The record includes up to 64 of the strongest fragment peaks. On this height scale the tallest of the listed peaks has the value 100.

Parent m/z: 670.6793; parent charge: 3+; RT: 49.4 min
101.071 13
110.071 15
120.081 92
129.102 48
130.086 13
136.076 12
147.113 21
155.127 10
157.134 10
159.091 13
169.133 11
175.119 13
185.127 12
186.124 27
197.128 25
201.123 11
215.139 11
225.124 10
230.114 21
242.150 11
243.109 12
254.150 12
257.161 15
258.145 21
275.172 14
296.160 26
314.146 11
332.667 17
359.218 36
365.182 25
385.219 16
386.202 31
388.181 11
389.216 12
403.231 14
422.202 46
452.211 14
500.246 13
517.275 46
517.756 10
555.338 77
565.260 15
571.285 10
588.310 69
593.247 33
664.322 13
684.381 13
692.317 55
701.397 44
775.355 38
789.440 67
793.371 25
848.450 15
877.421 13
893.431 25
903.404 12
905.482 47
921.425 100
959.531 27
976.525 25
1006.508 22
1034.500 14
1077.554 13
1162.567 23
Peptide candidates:
1. ERC(+57.02)FVTQLAGFLANQQK: 99%
Calculated mass: 2009.0153 Da | Explained intensity: 67% | Bond coverage: 13 of 16
Peak annotations:
101.071 13 imm Q
110.071 15 n/a
120.081 92 imm F
129.102 48 y1-H2O
130.086 13 y1-NH3
136.076 12 n/a
147.113 21 y1
155.127 10 n/a
157.134 10 int. LA-CO
159.091 13 n/a
169.133 11 n/a
175.119 13 n/a
185.127 12 int. LA
186.124 27 n/a
197.128 25 n/a
201.123 11 int. VT
215.139 11 n/a
225.124 10 n/a
230.114 21 int. TQ
242.150 11 int. QL
243.109 12 int. NQ
254.150 12 n/a
257.161 15 y2-H2O
258.145 21 y2-NH3
275.172 14 y2
296.160 26 n/a
314.146 11 int. ANQ
332.667 17 n/a
359.218 36 n/a
365.182 25 n/a
385.219 16 y3-H2O
386.202 31 y3-NH3
388.181 11 b6-H2O^2
389.216 12 int. LAGF
403.231 14 y3
422.202 46 n/a
452.211 14 b7-H2O^2
500.246 13 y4-NH3
517.275 46 y4
517.756 10 b8^2
555.338 77 n/a
565.260 15 n/a
571.285 10 y5-NH3
588.310 69 y5
593.247 33 b4
664.322 13 a5
684.381 13 y6-NH3
692.317 55 b5
701.397 44 y6
775.355 38 b6-H2O
789.440 67 n/a
793.371 25 b6
848.450 15 y7
877.421 13 n/a
893.431 25 a7
903.404 12 b7-H2O
905.482 47 y8
921.425 100 b7
959.531 27 n/a
976.525 25 y9
1006.508 22 a8
1034.500 14 b8
1077.554 13 n/a
1162.567 23 b10

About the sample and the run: Experimental condition: run type: standard. Fragmentation method: HCD. Source: synthetic peptides.